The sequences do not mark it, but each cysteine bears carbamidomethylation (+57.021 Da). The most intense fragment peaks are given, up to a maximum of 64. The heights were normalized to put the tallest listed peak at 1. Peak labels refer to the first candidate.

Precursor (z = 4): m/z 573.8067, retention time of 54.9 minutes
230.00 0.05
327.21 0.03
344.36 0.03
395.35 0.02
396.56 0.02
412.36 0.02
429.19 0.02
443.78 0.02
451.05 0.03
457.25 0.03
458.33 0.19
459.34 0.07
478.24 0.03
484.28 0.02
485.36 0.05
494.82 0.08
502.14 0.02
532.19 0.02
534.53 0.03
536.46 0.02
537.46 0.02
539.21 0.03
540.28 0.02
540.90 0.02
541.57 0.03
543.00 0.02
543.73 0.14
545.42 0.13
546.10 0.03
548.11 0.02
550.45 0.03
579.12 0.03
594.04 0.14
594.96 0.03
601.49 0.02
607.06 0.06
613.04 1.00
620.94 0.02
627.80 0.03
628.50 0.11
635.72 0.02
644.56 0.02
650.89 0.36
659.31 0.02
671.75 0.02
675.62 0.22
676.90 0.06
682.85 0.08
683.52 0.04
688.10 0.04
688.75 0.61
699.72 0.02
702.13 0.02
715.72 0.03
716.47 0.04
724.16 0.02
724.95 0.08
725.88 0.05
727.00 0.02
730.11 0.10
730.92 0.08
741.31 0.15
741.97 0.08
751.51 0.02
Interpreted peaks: 613.04 y16+++, 688.75 y18+++, 675.62 y11++, 594.04 y10++, 628.50 y5-NH3+, 724.95 y12++, 230.00 b2+, 457.25 b4+, 659.31 b6+
Putative peptide: DNNITTGKVYSNVIQKERRG
ID confidence: 99%
Alternatives: n/a
Molecular formula: C96H162N32O33
Precursor mass error: -0.2 ppm
Explained intensity: 46%
Cleavages seen: 6 of 19
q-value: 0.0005
Protein: CTP synthase (ura7, O42644)
Location: 85-104

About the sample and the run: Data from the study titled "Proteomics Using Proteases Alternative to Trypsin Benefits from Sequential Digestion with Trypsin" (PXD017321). This sample is of Schizosaccharomyces pombe OY26 origin. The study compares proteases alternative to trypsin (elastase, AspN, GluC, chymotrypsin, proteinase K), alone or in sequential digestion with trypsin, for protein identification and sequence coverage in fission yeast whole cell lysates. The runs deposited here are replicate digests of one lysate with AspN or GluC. Sample conditions: strain: oy26; material: whole cell lysate; extract: in-gel digest with AspN. The sample was digested using Asp-N. MS/MS on LTQ Orbitrap Elite, fragmentation by CID. Expect fragment mass errors of up to 0.5 m/z.